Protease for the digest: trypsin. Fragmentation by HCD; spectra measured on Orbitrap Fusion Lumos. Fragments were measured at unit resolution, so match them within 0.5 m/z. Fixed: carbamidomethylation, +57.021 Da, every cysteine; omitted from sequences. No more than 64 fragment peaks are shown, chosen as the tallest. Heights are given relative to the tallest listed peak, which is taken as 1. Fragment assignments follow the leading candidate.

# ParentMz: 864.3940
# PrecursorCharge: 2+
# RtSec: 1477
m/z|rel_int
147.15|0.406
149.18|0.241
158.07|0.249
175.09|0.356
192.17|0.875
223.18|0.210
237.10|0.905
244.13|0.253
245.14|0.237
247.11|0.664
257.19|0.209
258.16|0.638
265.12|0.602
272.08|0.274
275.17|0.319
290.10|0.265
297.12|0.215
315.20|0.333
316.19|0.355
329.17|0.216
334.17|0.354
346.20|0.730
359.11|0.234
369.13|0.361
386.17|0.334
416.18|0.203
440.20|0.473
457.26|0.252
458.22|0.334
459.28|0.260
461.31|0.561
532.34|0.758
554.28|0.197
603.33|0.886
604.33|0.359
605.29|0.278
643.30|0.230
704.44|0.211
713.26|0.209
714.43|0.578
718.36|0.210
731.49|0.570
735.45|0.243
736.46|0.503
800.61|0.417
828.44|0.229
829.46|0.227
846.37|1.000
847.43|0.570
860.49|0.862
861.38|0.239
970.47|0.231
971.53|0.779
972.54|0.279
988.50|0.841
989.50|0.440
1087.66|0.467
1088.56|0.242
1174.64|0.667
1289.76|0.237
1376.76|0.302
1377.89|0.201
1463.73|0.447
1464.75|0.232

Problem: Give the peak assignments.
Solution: 147.15 is y1+, 275.17 is y2+, 346.20 is y3+, 461.31 is y4+, 532.34 is y5+, 603.33 is y6+, 731.49 is y7+, 860.49 is y8+, 988.50 is y9+, 1087.66 is y10+, 1174.64 is y11+, 1289.76 is y12+, 1376.76 is y13+, 1463.73 is y14+, 265.12 is b2+, 554.28 is b5+, 257.19 is y2-H2O+, 329.17 is y3-NH3+, 970.47 is y9-H2O+, 247.11 is b2-H2O+, 334.17 is b3-H2O+, 237.10 is a2+, 604.33 is y6+ 13C, 861.38 is y8+ 13C, 989.50 is y9+ 13C, 1088.56 is y10+ 13C, 1377.89 is y13+ 13C, 1464.75 is y14+ 13C

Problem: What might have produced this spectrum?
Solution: {"YTSSDSVQEQAADAQK": "secure, 99%"}

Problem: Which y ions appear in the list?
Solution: y1, y2, y3, y4, y5, y6, y7, y8, y9, y10, y11, y12, y13 and y14.